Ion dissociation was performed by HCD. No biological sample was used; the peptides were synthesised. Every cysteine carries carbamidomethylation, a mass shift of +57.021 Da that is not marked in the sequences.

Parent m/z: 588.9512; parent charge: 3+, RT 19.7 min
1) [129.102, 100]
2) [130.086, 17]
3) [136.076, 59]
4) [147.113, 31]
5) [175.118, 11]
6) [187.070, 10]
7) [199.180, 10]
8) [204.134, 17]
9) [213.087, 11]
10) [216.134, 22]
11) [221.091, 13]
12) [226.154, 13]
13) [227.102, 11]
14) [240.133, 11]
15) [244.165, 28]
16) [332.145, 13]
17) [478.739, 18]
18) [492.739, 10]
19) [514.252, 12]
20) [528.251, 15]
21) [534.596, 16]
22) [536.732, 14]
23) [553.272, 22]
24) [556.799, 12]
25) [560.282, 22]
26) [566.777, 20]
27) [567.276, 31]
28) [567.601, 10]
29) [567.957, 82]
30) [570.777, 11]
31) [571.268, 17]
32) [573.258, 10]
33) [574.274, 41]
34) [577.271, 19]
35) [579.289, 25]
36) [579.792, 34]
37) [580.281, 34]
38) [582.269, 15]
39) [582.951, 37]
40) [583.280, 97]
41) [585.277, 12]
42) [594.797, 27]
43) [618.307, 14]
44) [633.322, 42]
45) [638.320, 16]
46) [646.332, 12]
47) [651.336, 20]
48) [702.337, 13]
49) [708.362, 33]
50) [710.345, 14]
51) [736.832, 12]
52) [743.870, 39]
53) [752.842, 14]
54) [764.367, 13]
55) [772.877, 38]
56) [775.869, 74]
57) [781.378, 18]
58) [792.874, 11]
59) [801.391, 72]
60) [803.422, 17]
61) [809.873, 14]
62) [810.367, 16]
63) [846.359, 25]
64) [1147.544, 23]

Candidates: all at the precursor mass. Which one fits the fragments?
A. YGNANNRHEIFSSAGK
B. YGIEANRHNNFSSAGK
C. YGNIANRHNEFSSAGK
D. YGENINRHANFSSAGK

YGENINRHANFSSAGK, choice D. Counting the matched b and y ions gives 8 for A, 10 for B, 9 for C and 16 for D.

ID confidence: confident
Explained peaks:
147.113 → y1
204.134 → y2
710.345 → y7
781.378 → y8
594.797 → y11^2
651.336 → y12^2
708.362 → y13^2
772.877 → y14^2
801.391 → y15^2
534.596 → y15^3
221.091 → b2
577.271 → b5
492.739 → b8^2
528.251 → b9^2
585.277 → b10^2
702.337 → b12^2
809.873 → b15^2
129.102 → y1-H2O
130.086 → y1-NH3
764.367 → y8-NH3
792.874 → y15-NH3^2
736.832 → b13-H2O^2
582.951 → precursor-H2O^3
583.280 → precursor-NH3^3
136.076 → imm. Y
810.367 → b15^2 13C